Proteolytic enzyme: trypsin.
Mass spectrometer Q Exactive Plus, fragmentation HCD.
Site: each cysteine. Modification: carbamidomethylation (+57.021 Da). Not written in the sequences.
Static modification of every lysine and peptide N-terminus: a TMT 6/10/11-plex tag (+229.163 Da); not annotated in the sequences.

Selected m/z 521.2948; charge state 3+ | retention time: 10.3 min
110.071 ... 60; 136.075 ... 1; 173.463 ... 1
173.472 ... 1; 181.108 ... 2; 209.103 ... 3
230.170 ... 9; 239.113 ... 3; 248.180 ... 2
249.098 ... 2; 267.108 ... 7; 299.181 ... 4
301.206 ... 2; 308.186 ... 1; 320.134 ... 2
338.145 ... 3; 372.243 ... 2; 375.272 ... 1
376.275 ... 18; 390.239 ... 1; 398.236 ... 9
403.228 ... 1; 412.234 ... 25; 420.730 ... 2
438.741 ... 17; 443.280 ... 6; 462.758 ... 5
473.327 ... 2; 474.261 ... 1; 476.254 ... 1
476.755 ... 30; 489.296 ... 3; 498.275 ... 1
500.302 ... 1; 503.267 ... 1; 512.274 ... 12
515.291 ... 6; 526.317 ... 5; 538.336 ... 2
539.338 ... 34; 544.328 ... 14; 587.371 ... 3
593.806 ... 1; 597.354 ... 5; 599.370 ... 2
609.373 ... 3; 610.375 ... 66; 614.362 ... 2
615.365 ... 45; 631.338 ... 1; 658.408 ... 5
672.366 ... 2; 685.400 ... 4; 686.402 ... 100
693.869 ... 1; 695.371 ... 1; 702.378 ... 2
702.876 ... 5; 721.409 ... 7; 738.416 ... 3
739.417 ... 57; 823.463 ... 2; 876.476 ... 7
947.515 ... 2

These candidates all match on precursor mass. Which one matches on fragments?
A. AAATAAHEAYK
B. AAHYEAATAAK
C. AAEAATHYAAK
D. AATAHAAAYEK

A, AAATAAHEAYK.

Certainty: firm
Peak identities: 686.402 b(6)+ | 610.375 y(3)+ | 110.071 H immonium | 739.417 y(4)+ | 615.365 b(5)+ | 539.338 y(2)+ | 476.755 b(8)++ | 412.234 b(7)++ | 376.275 y(1)+ | 438.741 y(5)++ | 544.328 b(4)+ | 512.274 b(9)++ | 230.170 tag ion | 721.409 y(4)-H2O+ | 267.108 internal-HE | 876.476 y(5)+ | 443.280 b(3)+ | 515.291 parent-H2O+++ | 597.354 b(5)-H2O+ | 658.408 a(6)+ | 526.317 b(4)-H2O+ | 587.371 a(5)+ | 338.145 internal-AHE | 239.113 internal-HE-CO | 209.103 internal-AH | 372.243 b(2)+ | 249.098 internal-HE-H2O | 301.206 b(1)+ | 947.515 y(6)+ | 181.108 internal-AH-CO | 823.463 b(7)+ | 320.134 internal-AHE-H2O | 631.338 y(10)++ | 474.261 y(6)++ | 593.806 b(10)++ | 136.075 Y immonium | 503.267 b(9)-H2O++ | 403.228 b(7)-H2O++